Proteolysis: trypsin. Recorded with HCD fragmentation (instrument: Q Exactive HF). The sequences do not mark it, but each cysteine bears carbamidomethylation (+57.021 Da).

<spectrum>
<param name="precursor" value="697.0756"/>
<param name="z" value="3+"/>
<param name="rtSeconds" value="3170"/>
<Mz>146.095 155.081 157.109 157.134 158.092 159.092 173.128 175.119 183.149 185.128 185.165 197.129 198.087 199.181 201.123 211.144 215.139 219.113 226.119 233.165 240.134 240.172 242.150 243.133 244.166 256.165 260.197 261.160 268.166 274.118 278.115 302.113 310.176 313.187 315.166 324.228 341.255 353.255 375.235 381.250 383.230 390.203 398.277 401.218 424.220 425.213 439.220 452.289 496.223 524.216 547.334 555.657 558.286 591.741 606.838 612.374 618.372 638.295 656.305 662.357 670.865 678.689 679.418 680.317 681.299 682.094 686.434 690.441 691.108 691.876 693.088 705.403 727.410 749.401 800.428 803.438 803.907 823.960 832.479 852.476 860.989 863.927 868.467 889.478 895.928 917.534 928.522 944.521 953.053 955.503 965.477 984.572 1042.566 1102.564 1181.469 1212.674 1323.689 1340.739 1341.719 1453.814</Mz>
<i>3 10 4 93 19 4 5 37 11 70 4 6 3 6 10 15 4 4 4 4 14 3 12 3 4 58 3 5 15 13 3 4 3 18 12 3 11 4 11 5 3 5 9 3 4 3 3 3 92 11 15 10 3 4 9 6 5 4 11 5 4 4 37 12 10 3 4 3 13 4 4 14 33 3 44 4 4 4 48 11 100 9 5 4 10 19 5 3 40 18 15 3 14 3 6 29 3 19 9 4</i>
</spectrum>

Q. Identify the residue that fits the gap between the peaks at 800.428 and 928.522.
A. The separation is 128.094, consistent with lysine (K) at residue mass 128.095.

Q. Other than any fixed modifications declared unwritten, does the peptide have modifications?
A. Negative.

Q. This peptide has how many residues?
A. 20 residues.

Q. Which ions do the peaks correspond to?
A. 175.12: y1 | 375.24: y3 | 800.43: y7 | 928.52: y8 | 1042.57: y9 | 1212.67: y11 | 606.84: y11^2+ | 1340.74: y12 | 670.87: y12^2+ | 1453.81: y13 | 727.41: y13^2+ | 832.48: y15^2+ | 860.99: y16^2+ | 917.53: y17^2+ | 953.05: y18^2+ | 185.13: b2 | 256.17: b3 | 157.11: y1-18 | 158.09: y1-17 | 662.36: y12-17^2+ | 823.96: y15-17^2+ | 852.48: y16-17^2+ | 157.13: a2 | 155.08: int(GP) | 173.13: int(LS-28) | 183.15: int(PI-28) | 197.13: int(PV) | 201.12: int(LS) | 211.14: int(PI) | 242.15: int(LQ) | 268.17: int(IGP) | 324.23: int(PIL) | 381.25: int(IGPI) | 452.29: int(PILQ)

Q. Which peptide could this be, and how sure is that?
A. AIAIGPILQGLNKPVNDLSR
ID confidence: 99%

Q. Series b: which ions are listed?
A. b2 and b3.

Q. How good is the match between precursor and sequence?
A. The deviation from the calculated m/z of 697.0758 is -0.3 ppm.

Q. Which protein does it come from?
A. Phosphate acetyltransferase (pta, P73662), residues 659 to 678.